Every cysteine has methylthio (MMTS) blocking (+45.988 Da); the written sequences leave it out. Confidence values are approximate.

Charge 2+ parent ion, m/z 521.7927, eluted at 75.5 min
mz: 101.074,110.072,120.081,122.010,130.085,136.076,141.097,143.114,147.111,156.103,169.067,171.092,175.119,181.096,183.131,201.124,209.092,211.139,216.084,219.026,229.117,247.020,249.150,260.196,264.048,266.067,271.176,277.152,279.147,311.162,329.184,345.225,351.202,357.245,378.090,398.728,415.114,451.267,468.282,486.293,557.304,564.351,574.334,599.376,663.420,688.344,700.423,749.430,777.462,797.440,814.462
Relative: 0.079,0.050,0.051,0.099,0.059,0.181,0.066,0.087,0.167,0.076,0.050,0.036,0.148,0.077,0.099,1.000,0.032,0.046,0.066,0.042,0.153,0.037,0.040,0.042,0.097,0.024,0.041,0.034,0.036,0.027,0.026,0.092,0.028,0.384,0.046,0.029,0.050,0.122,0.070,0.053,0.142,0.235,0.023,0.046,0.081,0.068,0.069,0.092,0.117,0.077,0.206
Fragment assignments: 147.111 = y1, 260.196 = y2, 357.245 = y3, 486.293 = y4, 599.376 = y5, 700.423 = y6, 814.462 = y7, 229.117 = b2, 130.085 = y1-NH3, 468.282 = y4-H2O, 797.440 = y7-NH3, 398.728 = y7-H2O++, 201.124 = a2
Interpretation: DINTLEPLK
ID confidence: confident, 99%
Modifications: none; Calculated monoisotopic mass: 1041.5706 Da; Precursor mass error: +0.2 ppm; Intensity explained: 46%; Measured neutral mass: 1041.571 Da
Likely also present: CNNVLYIR (2+, m/z 520.75): 175.119 = y1, 264.048 = b2, 378.090 = b3, 451.267 = y3, 564.351 = y4, 663.420 = y5, 777.462 = y6

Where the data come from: The sample derives from Gallus gallus. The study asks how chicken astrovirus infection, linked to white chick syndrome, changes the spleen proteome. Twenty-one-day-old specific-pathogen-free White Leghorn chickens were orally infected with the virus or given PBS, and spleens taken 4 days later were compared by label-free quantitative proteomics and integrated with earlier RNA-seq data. Spleen homogenized in SDS buffer, FASP digestion with trypsin/LysC after TCEP reduction and MMTS alkylation; nanoAcquity UPLC RP-18 160 min gradient, Q Exactive, data-dependent top-12 MS/MS, label-free quantification. Sample conditions: strain: specific-pathogen-free White Leghorn; material: spleen; time: 4 days post-infection. Enzymatic digestion was performed using trypsin. Tandem mass spectra were obtained on Q Exactive.